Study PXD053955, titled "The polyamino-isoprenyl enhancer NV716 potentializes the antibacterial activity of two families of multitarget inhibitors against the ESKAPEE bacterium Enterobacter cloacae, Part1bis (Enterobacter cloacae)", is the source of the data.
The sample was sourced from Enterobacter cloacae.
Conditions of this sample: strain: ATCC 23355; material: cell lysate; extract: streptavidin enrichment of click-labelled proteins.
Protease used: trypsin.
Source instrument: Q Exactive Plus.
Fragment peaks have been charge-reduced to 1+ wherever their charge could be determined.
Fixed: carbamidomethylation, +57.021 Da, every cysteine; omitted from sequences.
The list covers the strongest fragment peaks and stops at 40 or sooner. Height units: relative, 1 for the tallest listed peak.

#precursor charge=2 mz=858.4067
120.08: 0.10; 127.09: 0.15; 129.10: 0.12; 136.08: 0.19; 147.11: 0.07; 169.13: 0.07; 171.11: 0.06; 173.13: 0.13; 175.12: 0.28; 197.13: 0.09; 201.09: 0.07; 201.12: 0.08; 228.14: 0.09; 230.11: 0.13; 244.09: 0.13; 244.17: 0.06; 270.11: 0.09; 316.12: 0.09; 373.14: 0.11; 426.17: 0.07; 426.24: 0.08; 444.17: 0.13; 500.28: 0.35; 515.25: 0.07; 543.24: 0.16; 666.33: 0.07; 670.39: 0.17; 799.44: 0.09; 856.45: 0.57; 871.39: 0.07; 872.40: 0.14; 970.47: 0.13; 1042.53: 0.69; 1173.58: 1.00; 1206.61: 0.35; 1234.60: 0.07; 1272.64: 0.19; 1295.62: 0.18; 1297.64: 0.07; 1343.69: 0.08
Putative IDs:
1. AGDEAVMWGEGLPVER [confident, 99%]
Mods: none; Molecular formula: C74H114N20O25S; Matched intensity: 64%; Cleavages seen: 10 of 15; Species: Enterobacter cloacae; Stretches of unproven order: A1-D3, G11-L12, P13-E15
What each peak is: 1173.58 is y10; 1042.53 is y9; 856.45 is y8; 500.28 is y4; 175.12 is y1; 1272.64 is y11; 670.39 is y6; 543.24 is b6; 444.17 is b5; 244.09 is b3; 373.14 is b4; 197.13 is int. PV; 799.44 is y7; 316.12 is int. DEA; 1343.69 is y12; 201.09 is int. EA; 169.13 is int. PV-CO; 426.17 is b5-H2O; 171.11 is int. AV